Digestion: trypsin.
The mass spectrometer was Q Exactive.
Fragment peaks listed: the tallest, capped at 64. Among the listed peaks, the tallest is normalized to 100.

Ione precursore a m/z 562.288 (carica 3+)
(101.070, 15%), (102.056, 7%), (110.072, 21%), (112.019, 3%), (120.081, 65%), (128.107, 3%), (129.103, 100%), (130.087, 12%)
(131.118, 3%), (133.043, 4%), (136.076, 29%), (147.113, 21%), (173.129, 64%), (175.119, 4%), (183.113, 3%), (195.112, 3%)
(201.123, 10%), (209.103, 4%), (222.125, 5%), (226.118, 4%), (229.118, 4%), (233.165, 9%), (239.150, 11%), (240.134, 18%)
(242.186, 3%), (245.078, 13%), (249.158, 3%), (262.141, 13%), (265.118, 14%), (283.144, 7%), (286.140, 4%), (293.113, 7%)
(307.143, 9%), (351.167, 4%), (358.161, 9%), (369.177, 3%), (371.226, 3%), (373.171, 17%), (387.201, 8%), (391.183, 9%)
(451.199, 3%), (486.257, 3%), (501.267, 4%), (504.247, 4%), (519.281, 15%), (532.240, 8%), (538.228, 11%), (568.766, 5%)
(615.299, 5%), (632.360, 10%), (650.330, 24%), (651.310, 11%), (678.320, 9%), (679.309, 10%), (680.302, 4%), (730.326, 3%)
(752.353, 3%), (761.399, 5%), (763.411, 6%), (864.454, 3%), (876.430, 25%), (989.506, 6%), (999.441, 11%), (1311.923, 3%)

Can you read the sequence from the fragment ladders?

With m/z 562.288 and charge 3+, the precursor has a neutral mass of 1683.842 Da.

The y series goes from the C-terminus, and its starting value is water plus a proton (19.018):
y1 147.113: +128.095 = K
y2 262.141: +115.028 = D
y3 391.183: +129.042 = E
y4 519.281: +128.098 = K
y5 632.360: +113.079 = L/I
y6 761.399: +129.039 = E
y7 876.430: +115.031 = D
y8 989.506: +113.076 = L/I
Delta mass, final y ion to intact peptide (MH+): 695.34 = an unassigned stretch

The steps fix [695.34 Da]LDELKEDK, where a mass stands for residues that they leave open. L is written for L/I.

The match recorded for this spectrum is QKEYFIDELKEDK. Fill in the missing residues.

- QKEYF: calculated 695.328, observed 695.34
Its calculated mass is 1683.836 Da, and the precursor gives 1683.842.

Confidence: high, 99%
Identified fragments: y_1 at 147.11 | y_2 at 262.14 | y_3 at 391.18 | y_4 at 519.28 | y_5 at 632.36 | y_6 at 761.40 | y_7 at 876.43 | y_8 at 989.51 | y_10++ at 650.33 | y_1-H2O at 129.10 | y_1-NH3 at 130.09 | y_3-H2O at 373.17 | y_4-H2O at 501.27 | y_8-H2O++ at 486.26 | b_2-H2O at 239.15 | b_2-NH3 at 240.13 | b_3-NH3 at 369.18 | b_4-NH3 at 532.24 | b_5-H2O at 678.32 | b_5-NH3 at 679.31 | a_1 at 101.07 | int. ID-CO at 201.12 | int. ID at 229.12 | int. LK at 242.19 | int. DE at 245.08 | int. EY-CO at 265.12 | int. EY at 293.11 | int. IDE at 358.16 | imm. E at 102.06 | imm. F at 120.08 | imm. Y at 136.08